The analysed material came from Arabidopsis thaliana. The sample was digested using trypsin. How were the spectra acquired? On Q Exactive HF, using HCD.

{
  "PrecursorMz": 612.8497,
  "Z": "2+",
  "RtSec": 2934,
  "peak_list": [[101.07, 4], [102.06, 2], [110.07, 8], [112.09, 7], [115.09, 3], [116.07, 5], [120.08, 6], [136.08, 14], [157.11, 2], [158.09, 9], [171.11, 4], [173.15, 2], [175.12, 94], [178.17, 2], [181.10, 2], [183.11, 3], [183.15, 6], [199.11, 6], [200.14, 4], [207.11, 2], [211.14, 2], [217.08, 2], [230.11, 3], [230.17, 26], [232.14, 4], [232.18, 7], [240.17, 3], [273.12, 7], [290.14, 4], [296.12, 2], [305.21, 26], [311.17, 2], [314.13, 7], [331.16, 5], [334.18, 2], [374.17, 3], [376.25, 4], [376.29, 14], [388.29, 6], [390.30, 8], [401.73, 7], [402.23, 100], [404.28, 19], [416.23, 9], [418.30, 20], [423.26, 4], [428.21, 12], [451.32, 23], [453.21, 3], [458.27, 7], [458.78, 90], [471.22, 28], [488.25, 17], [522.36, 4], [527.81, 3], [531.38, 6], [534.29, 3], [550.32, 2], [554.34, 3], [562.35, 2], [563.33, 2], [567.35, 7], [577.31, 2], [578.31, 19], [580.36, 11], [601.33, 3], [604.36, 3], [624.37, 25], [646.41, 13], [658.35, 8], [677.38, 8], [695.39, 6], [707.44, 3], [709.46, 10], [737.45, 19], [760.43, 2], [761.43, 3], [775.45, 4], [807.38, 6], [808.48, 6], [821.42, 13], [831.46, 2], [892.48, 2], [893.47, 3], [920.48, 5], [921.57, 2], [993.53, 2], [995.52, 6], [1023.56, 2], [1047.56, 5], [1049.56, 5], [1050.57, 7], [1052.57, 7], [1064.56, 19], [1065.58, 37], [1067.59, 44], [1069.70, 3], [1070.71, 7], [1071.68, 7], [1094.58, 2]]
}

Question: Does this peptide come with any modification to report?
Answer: Reportable modification: yes; a TMTpro tag on the N-terminus.

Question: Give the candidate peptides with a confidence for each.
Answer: [TMTpro]-VYGLPTDR
Posterior probability: 99%

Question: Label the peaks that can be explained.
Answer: 175.12 -> y1, 290.14 -> y2, 488.25 -> y4, 601.33 -> y5, 658.35 -> y6, 821.42 -> y7, 404.28 -> b1, 567.35 -> b2, 624.37 -> b3, 737.45 -> b4, 1050.57 -> b7, 157.11 -> y1-H2O, 158.09 -> y1-NH3, 273.12 -> y2-NH3, 374.17 -> y3-NH3, 471.22 -> y4-NH3, 376.29 -> a1, 709.46 -> a4, 296.12 -> int PTD-H2O, 314.13 -> int PTD, 334.18 -> int YGL, 112.09 -> Imm-R-NH3, 136.08 -> Imm-Y, 305.21 -> intact tag

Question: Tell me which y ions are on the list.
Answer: y1, y2, y4, y5, y6 and y7.